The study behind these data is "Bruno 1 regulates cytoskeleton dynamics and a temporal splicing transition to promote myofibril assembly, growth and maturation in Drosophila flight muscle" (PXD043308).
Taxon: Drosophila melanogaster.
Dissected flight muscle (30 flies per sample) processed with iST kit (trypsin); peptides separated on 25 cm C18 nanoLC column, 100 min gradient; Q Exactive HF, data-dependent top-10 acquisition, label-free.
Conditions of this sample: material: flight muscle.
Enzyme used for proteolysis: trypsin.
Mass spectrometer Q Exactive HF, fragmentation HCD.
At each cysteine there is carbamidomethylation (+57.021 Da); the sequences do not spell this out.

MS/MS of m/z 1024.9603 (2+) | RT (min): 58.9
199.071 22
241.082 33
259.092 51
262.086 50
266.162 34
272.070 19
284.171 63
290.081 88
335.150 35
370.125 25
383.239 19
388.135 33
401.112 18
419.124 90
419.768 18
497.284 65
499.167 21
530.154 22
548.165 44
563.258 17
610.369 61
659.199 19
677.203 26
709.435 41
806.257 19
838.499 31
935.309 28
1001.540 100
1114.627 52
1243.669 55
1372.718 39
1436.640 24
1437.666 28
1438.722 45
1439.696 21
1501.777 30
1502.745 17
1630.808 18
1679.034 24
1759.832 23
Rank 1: CEEEEEEIYEVINVHK
Confidence: 99%
Could also be: none found
Modified residues: only the fixed ones
Molecular formula: C87H133N21O34S
Theoretical neutral mass: 2047.9045 Da
Mass error: +0.8 ppm
Cleavages seen: 12 of 15
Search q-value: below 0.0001
From protein: RE28319p (FipoQ, Q8IGU5)
Organism: Drosophila melanogaster
Order not shown by the fragments: C1-E2, Y9-E10, H15-K16
Explained peaks:
199.071 22 unknown
241.082 33 internal EE-H2O
259.092 51 internal EE
262.086 50 a2+
266.162 34 y2-H2O+
272.070 19 b2-H2O+
284.171 63 y2+
290.081 88 b2+
335.150 35 unknown
370.125 25 internal EEE-H2O
383.239 19 y3+
388.135 33 internal EEE
401.112 18 b3-H2O+
419.124 90 b3+
419.768 18 unknown
497.284 65 y4+
499.167 21 unknown
530.154 22 b4-H2O+
548.165 44 b4+
563.258 17 unknown
610.369 61 y5+
659.199 19 b5-H2O+
677.203 26 b5+
709.435 41 y6+
806.257 19 b6+
838.499 31 unknown
935.309 28 b7+
1001.540 100 y8+
1114.627 52 y9+
1243.669 55 y10+
1372.718 39 y11+
1436.640 24 unknown
1437.666 28 unknown
1438.722 45 unknown
1439.696 21 unknown
1501.777 30 y12+
1502.745 17 unknown
1630.808 18 y13+
1679.034 24 unknown
1759.832 23 y14+